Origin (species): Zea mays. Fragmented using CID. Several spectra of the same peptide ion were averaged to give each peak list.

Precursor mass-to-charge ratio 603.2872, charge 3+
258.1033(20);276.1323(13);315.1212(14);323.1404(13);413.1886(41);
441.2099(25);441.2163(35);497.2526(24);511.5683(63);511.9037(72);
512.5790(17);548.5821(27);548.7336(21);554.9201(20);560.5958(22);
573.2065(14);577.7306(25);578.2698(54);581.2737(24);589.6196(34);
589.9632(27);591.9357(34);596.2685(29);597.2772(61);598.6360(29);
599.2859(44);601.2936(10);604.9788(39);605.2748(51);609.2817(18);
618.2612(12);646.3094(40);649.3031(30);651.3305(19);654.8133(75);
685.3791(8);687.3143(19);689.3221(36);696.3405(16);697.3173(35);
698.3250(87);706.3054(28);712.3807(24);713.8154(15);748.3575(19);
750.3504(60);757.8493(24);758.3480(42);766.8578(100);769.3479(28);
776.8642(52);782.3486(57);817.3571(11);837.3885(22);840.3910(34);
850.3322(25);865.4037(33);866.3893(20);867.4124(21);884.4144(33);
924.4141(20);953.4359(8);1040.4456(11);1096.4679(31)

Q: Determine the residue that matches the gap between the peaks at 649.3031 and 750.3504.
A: With a residue mass of 101.0477, threonine (T) matches the gap of 101.0473.

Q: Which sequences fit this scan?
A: FQHSVLGDSSTAHEHR, 99%

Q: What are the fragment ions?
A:
441.2163: y3 +EHR
578.2698: y4 +H
649.3031: y5 +A
750.3504: y6 +T
837.3885: y7 +S
924.4141: y8 +S
1096.4679: y10 +GD
548.7336: y10^2
605.2748: y11^2 +L
654.8133: y12^2 +V
698.3250: y13^2 +S
766.8578: y14^2 +H
511.5683: y14^3
276.1323: b2 +FQ
413.1886: b3 +H
599.2859: b5 +SV
712.3807: b6 +L
884.4144: b8 +GD
817.3571: b15^2
596.2685: y11-H2O^2
646.3094: y12-NH3^2
689.3221: y13-H2O^2
757.8493: y14-H2O^2
758.3480: y14-NH3^2
581.2737: b5-H2O
866.3893: b8-H2O
953.4359: b9-H2O
1040.4456: b10-H2O
597.2772: prec-H2O^3
511.9037: y14^3 M+1